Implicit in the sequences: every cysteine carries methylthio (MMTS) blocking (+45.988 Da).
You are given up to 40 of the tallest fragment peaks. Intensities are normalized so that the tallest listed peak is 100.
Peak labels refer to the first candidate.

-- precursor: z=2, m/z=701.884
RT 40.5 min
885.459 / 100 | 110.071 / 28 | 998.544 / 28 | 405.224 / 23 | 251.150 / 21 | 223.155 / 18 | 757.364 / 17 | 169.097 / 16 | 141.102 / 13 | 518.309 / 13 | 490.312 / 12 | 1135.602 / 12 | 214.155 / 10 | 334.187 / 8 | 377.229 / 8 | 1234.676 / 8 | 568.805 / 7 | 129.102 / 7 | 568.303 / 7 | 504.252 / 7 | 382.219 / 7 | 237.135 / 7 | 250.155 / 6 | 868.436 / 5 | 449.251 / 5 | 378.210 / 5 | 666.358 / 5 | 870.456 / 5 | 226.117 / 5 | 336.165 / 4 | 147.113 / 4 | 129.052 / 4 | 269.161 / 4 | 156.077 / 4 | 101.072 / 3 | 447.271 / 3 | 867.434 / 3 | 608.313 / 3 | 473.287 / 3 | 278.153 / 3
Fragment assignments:
147.113 y1
278.153 y2
504.252 y4
885.459 y7
998.544 y8
1135.602 y9
568.303 y9 2+
1234.676 y10
169.097 b2
405.224 b4
518.309 b5
129.102 y1-H2O
868.436 y7-NH3
250.155 b3-H2O
141.102 a2
377.229 a4
490.312 a5
223.155 internal HL-CO
226.117 internal PQ
237.135 internal VH
251.150 internal HL
334.187 internal PVH
382.219 internal PQR
447.271 internal PVHL
608.313 internal PQRPE
101.072 Imm-Q
110.071 Imm-H
568.805 y9 2+ isotope
Ranked matches:
* APVHLPQRPEMK: high, 99%
PTMs: none | Formula: C62H103N19O16S | Calculated mass: 1401.7551 Da | Bonds covered: 7 of 11 | Protein match: Bromodomain-containing protein 4 (BRD4, O60885) | Residues: 1142-1153 | Observed mass: 1401.753 Da | Order not fixed by the main ion series: A1-P2, P6-R8, P9-E10

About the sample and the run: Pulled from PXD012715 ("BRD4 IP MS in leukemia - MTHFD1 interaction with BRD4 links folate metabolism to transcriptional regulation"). Organism: Homo sapiens. Sample conditions: material: nuclear extract of leukemia cells; extract: BRD4 immunopurification, on-bead digest. Proteins were proteolysed with trypsin. MS instrument: Q Exactive | fragmentation: HCD.